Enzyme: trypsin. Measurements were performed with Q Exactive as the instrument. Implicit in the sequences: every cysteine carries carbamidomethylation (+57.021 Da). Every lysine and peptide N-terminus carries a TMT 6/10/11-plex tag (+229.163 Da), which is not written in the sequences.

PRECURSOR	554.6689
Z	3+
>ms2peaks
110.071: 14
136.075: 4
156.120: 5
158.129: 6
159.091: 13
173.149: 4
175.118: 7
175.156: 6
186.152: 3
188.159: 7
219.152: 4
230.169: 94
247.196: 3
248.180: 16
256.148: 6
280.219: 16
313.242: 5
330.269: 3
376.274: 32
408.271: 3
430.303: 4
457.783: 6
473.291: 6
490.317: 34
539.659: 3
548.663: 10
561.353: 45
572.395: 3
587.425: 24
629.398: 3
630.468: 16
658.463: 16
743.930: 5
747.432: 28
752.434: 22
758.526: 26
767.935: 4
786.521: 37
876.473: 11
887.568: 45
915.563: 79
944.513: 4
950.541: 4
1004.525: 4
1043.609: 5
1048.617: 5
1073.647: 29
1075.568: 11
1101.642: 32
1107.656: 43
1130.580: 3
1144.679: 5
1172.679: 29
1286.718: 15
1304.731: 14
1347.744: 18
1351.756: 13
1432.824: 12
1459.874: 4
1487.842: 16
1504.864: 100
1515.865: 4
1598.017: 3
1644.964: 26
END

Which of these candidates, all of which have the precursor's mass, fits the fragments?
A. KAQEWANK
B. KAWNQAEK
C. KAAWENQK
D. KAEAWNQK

Option A. Matching b and y ions: 14 for A, 6 for B, 7 for C and 6 for D.

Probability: 99%
Annotated peaks: 376.274 -> y1, 490.317 -> y2, 561.353 -> y3, 747.432 -> y4, 876.473 -> y5, 1004.525 -> y6, 1075.568 -> y7, 587.425 -> b1, 658.463 -> b2, 786.521 -> b3, 915.563 -> b4, 1101.642 -> b5, 1172.679 -> b6, 1286.718 -> b7, 473.291 -> y2-NH3, 630.468 -> a2, 758.526 -> a3, 887.568 -> a4, 1073.647 -> a5, 1144.679 -> a6, 548.663 -> precursor-H2O(3+), 159.091 -> immonium W, 230.169 -> tag ion